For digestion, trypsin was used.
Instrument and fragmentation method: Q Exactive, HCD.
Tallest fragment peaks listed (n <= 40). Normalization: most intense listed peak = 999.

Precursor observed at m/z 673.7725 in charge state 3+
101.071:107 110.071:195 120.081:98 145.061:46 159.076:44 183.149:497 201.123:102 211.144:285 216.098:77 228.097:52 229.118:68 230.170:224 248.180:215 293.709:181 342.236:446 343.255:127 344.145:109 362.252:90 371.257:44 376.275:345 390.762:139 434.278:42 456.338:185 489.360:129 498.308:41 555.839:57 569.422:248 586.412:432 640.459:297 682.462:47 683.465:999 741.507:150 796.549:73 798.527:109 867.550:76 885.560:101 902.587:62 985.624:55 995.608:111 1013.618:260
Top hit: (tmt)-LILATGSQPIIPPIK(tmt) (confidence 0.99)
Mods: a TMT 6/10/11-plex tag on the N-terminus and a TMT 6/10/11-plex tag on K15
Chemical formula: C90[13C]8H169N19[15N]2O23
Precursor error: +2.3 ppm
Matched intensity: 80%
Order not fixed by the main ion series: P9-I10
Fragment ions: 101.071 imm. Q, 145.061 int GS, 159.076 int TG, 183.149 int PI-CO, 211.144 int PI, 216.098 int SQ, 230.170 whole tag, 293.709 y3++, 342.236 y4++, 343.255 b1, 376.275 y1, 456.338 b2, 489.360 y2, 569.422 b3, 586.412 y3, 640.459 b4, 683.465 y4, 741.507 b5, 796.549 y5, 798.527 b6, 867.550 b7-H2O, 885.560 b7, 985.624 a8, 995.608 b8-H2O, 1013.618 b8